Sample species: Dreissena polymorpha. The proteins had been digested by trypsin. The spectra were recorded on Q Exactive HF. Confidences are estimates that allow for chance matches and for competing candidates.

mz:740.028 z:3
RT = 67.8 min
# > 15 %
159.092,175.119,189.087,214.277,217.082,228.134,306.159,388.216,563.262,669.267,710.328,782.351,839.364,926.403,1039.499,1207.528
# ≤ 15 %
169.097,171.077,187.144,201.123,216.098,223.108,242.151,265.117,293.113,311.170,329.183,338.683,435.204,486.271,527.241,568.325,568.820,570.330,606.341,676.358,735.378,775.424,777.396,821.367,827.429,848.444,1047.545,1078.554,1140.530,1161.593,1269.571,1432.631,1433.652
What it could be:
* SEINTIKYETISEFQEMR (confidence 0.99)
Mods: none | Molecular formula: C96H152N24O34S | Monoisotopic mass: 2217.0623 Da | Matched intensity: 63% | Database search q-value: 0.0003 | Neutral mass: 2217.062 Da | Residues whose order the peaks leave open: S1-E2, I3-K7
Marked peaks: 175.119 [y1]; 189.087 [a2]; 201.123 [int IS]; 216.098 [int NT]; 217.082 [b2]; 228.134 [int IN]; 265.117 [int YE-CO]; 293.113 [int YE]; 306.159 [y2]; 311.170 [int INT-H2O]; 329.183 [int INT]; 435.204 [y3]; 527.241 [b5-H2O]; 563.262 [y4]; 710.328 [y5]; 821.367 [y6-H2O]; 839.364 [y6]; 926.403 [y7]; 1039.499 [y8]; 1078.554 [b9]; 1140.530 [y9]; 1161.593 [b10-H2O]; 1269.571 [y10]; 1432.631 [y11]